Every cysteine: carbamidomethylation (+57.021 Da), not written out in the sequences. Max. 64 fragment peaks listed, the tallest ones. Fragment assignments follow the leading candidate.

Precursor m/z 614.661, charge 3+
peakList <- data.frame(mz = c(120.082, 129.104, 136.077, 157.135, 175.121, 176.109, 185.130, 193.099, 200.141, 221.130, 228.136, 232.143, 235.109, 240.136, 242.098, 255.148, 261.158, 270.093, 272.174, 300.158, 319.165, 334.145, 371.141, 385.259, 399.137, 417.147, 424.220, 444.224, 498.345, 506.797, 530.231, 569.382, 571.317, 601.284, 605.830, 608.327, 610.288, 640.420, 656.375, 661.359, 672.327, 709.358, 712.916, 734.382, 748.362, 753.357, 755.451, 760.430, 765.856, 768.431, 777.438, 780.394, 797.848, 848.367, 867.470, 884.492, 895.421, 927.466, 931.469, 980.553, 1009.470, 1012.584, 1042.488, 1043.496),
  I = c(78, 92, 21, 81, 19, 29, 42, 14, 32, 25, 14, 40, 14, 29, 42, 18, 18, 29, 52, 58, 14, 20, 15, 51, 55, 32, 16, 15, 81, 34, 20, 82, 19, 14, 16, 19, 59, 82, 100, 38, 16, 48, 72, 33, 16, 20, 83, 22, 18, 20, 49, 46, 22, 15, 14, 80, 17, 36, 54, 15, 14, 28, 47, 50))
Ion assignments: {"y_1": 175.12, "y_2": 272.17, "y_3": 385.26, "y_4": 498.35, "y_5": 569.38, "y_6": 640.42, "y_7": 755.45, "y_8": 884.49, "y_9": 1012.58, "y_9^2": 506.80, "y_10^2": 571.32, "y_12^2": 656.38, "y_13^2": 712.92, "y_14^2": 777.44, "y_2-NH3": 255.15, "y_8-NH3": 867.47, "y_14-H2O^2": 768.43, "internal ELG": 300.16}
Sequence: CKELGLEKEDAALLPR 90%
Formula: C79H136N22O26S
Matched intensity: 40%
Bond coverage: 13 of 15
Protein match: Killer cell lectin-like receptor subfamily G member 2 (KLRG2, A4D1S0)
Protein positions: 221-236
Precursor neutral mass: 1840.961 Da

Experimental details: Sample source (organism): Homo sapiens. Digest: trypsin. MS2 fragmentation method: HCD.